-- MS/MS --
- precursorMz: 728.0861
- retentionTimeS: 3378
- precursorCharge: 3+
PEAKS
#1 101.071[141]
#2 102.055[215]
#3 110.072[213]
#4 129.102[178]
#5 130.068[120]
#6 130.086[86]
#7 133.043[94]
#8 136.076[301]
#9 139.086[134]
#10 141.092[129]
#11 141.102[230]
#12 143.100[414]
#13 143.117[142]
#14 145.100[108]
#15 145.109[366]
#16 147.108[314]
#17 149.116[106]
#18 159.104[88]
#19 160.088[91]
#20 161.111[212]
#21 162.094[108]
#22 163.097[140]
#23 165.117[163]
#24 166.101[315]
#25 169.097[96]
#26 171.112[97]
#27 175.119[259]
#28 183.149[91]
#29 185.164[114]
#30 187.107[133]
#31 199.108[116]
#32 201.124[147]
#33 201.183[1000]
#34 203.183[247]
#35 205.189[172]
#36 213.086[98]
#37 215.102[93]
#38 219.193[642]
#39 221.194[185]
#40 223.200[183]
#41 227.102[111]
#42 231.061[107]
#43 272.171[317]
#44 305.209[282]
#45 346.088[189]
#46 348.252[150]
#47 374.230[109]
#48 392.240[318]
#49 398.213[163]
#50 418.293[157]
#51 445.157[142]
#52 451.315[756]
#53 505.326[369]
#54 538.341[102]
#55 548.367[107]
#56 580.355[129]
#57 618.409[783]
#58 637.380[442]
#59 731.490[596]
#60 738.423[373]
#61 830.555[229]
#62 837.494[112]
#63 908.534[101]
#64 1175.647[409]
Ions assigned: 102.055: imm E, 305.209: tag ion, 346.088: internal-DDD, 392.240: b1, 445.157: internal-VDDD, 451.315: y1, 505.326: b2, 580.355: y2, 618.409: b3, 637.380: y3, 731.490: b4, 738.423: y4, 830.555: b5, 837.494: y5, 908.534: y6, 1175.647: b8
Leading candidate: [iTRAQ8plex]-SLILVDDDVAVTGEK[iTRAQ8plex]
Certainty: 99%
Not ruled out: nothing close
PTMs: an iTRAQ 8-plex tag on the N-terminus and an iTRAQ 8-plex tag on K15
Chemical formula: C82[13C]14H164N22[15N]2O32
Calculated monoisotopic mass: 2181.2354 Da
Intensity explained: 37%
Backbone bonds with an ion: 12 of 14
Precursor neutral mass: 2181.236 Da
Order taken from the database: none

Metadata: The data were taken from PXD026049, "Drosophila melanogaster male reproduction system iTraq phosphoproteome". Source species: Drosophila melanogaster. The digestion used trypsin. Instrument used: Q Exactive HF. Fragmentation used: HCD.